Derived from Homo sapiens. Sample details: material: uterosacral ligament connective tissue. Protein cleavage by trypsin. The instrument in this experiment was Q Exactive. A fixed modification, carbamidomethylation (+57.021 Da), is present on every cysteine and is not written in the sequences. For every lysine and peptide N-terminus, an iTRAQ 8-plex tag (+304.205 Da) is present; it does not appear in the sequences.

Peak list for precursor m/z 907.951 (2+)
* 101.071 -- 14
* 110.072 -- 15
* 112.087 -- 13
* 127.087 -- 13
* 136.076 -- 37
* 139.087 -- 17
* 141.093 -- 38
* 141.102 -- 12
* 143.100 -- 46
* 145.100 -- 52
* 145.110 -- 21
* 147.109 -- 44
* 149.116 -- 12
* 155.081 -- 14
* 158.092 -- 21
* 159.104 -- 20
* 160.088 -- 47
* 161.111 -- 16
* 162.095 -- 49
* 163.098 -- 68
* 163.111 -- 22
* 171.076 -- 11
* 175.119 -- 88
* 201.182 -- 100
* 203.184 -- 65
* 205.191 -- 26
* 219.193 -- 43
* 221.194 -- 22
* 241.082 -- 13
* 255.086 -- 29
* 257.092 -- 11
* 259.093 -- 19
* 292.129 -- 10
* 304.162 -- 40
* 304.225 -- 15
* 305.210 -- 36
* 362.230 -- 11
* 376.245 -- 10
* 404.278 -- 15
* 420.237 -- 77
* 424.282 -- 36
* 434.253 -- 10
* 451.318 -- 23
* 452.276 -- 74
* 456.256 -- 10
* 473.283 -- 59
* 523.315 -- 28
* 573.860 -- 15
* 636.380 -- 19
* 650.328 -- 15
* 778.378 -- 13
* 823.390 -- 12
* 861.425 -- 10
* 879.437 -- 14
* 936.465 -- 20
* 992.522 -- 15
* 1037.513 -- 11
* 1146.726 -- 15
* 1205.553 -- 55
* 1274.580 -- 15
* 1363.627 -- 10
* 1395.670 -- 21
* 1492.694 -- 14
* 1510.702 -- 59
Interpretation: DTEQTLYQVQ[+0.9840]ER
Confidence in the match: moderate, 80%
Lower-ranked matches: DTEQTLYQ[+0.9840]VQER, very weak, 15%
Positional isomers that this scan does not fully resolve.
Protein match: Laminin subunit beta-2 (LAMB2, P55268) | Species: Homo sapiens
Labelled peaks for the leading candidate: y1 = 175.12, b1 = 420.24, y2 = 304.16, imm Y = 136.08, cleaved tag = 305.21, y11 = 1395.67, y1-NH3 = 158.09, y7 = 936.47, b6 = 992.52, b3 = 650.33, imm Q = 101.07, b5 = 879.44, b4 = 778.38, imm R-NH3 = 112.09, y6 = 823.39, y8 = 1037.51, b5-H2O = 861.43